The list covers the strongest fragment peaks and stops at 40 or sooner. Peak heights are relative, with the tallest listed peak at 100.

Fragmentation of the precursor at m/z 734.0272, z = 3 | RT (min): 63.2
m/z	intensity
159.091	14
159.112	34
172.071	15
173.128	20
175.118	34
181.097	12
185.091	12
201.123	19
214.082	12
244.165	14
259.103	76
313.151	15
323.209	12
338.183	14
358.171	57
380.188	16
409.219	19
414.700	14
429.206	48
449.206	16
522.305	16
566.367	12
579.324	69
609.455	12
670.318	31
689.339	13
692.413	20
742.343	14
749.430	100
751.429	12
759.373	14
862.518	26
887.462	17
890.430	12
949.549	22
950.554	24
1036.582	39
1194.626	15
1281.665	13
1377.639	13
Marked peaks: internal-SL-CO (173.128); y1 (175.118); internal-SL (201.123); b2 (259.103); y2 (338.183); b3 (358.171); y3 (409.219); b4 (429.206); y4 (522.305); y5 (579.324); b7-H2O (670.318); y6 (692.413); b8-NH3 (742.343); y7 (749.430); b8 (759.373); y8 (862.518); y9 (949.549); y9 isotope (950.554); y10 (1036.582); y12 (1194.626); y13 (1281.665)
Leading candidate: [Carbamidomethyl]-SNVASTAAC[Carbamidomethyl]SSASSLGLGLAYR (likely, 75%)
Observed mass: 2199.060 Da

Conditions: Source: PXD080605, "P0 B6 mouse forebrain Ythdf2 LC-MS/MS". The sample was obtained from Mus musculus. Forebrain lysate co-immunoprecipitated with Ythdf2 antibody or IgG on Protein A/G Dynabeads; SDS-PAGE, in-gel reduction, alkylation and trypsin/Lys-C digestion; C18 cleanup; nanoLC (PepMap C18, 50 cm) on a Q Exactive Plus. The sample: strain: C57BL/6; material: forebrain; time: postnatal day 0; genotype: Mettl14 conditional knockout (Nestin-Cre); treatment: Ythdf2 antibody pull-down; extract: co-immunoprecipitation, in-gel digest. Proteolytic enzyme: trypsin. Fragmentation: HCD; instrument: Q Exactive Plus.